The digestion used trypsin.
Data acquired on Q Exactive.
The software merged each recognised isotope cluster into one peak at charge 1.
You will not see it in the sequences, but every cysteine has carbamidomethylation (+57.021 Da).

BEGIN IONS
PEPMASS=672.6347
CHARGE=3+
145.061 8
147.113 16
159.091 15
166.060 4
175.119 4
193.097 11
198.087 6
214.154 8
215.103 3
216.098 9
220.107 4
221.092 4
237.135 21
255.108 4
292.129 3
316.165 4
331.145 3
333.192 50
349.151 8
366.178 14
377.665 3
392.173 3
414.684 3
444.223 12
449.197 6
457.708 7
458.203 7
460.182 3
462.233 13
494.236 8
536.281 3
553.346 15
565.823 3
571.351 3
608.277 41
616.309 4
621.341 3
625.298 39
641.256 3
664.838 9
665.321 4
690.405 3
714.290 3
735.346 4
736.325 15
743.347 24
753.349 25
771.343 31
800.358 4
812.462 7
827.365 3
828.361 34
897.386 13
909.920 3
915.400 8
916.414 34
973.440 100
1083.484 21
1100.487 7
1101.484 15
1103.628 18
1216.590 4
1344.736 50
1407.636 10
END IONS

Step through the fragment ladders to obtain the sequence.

The uncharged mass of the precursor at m/z 672.6347 (3+) is 2014.882 Da.

Beginning at water plus a proton (19.018), read the y ions from the C-terminus:
y1 147.113: +128.095 = K
y2 333.192: +186.079 = W
y3 462.233: +129.041 = E
y4 625.298: +163.065 = Y
y5 753.349: +128.051 = Q
y6 916.414: +163.065 = Y
y7 973.440: +57.026 = G
y8 1101.484: +128.044 = Q
End of the y ladder to MH+: 914.41 = an unresolved gap

From the N-terminus, the b series, with one proton (1.007) as its origin:
b2 237.135: +236.128 = possibly H + V
b3 366.178: +129.043 = E
b4 494.236: +128.058 = Q
b? 608.277: +114.041 = perhaps N, or G + G
b? 771.343: +163.066 = Y
b? 828.361: +57.018 = G
b? 915.400: +87.039 = S
b? 1100.487: +185.087 = possibly A + N, or G + Q

That gives {236.128}EQ{114.041}YGSQGYQYEWK; these steps do not settle the rest.

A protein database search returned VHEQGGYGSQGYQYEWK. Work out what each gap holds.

236.128 = VH (calculated 236.127)
114.041 = GG (calculated 114.043)
Total: 2014.881 Da calculated, 2014.882 Da from the precursor.

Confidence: very strong
Fragment matches:
ion	m/z
internal GS	145.06
y1	147.11
immonium W	159.09
internal GY-CO	193.10
internal SQ-H2O	198.09
internal SQ	216.10
internal GY	221.09
b2	237.14
internal YQ	292.13
y2-NH3	316.17
y2	333.19
internal QGY	349.15
b3	366.18
b7-NH3^2	377.67
b8^2	414.68
y3-H2O	444.22
b9-H2O^2	449.20
b9^2	458.20
y3	462.23
b4	494.24
b6	608.28
y4	625.30
y5-H2O	735.35
y5-NH3	736.33
a7	743.35
y5	753.35
b7	771.34
b8	828.36
b9-H2O	897.39
b9	915.40
y6	916.41
y7	973.44
y8-H2O	1083.48
b11	1100.49
y8	1101.48